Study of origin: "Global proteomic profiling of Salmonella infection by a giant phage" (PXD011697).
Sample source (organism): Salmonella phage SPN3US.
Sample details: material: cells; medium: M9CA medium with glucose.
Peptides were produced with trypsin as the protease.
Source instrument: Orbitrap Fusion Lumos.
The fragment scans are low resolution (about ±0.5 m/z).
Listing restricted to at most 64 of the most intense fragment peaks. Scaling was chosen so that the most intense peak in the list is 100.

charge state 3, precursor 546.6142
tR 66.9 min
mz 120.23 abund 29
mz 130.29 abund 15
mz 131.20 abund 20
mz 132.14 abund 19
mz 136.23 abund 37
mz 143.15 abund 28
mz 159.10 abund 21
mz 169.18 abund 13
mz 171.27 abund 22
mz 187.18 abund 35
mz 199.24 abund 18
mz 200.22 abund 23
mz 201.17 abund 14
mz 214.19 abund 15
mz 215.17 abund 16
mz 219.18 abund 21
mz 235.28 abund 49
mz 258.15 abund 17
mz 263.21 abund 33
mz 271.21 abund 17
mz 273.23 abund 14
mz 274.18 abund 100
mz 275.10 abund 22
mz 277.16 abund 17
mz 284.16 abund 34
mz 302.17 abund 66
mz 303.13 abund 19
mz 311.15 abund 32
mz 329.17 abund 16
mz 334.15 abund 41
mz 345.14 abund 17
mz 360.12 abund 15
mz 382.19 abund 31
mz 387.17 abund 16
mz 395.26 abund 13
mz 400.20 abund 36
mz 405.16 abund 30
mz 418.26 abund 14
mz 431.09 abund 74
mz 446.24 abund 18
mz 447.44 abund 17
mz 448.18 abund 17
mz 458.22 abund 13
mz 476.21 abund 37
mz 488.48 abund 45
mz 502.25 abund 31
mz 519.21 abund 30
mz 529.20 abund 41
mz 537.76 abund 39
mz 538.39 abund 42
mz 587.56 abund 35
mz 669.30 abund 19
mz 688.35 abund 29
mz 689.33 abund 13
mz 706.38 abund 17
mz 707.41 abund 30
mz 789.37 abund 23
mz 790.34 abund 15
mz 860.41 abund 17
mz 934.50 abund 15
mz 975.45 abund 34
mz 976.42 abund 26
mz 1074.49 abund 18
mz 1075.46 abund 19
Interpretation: DWYVVDATGK[Carbamidomethyl]TLGR - 0.75
Neutral mass: 1636.821 Da
Marked peaks:
immonium Y: 136.23
immonium W: 159.10
a2: 274.18
b2: 302.17
y3: 345.14
y7++: 395.26
y8++: 431.09
y4: 446.24
b8++: 476.21
y9++: 488.48
y10++: 537.76
y11++: 587.56
y12++: 669.30
y6: 688.35
y6 M+1: 689.33
y7: 789.37
y7 M+1: 790.34
y8: 860.41
y9: 975.45
y9 M+1: 976.42
y10: 1074.49